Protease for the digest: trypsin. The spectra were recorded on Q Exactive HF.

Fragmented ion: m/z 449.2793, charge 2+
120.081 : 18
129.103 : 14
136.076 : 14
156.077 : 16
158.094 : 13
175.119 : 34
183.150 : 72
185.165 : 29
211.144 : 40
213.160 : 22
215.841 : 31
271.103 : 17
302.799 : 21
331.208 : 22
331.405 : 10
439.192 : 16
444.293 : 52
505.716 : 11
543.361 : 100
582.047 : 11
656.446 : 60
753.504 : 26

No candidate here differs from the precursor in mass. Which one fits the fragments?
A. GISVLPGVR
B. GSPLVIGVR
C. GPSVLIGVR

Candidate B.

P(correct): 95%
Peak labels:
- 158.094: y1-NH3
- 175.119: y1
- 183.150: internal PL-CO
- 185.165: internal LV-CO
- 211.144: internal PL
- 213.160: internal LV
- 331.208: y3
- 444.293: y4
- 543.361: y5
- 656.446: y6
- 753.504: y7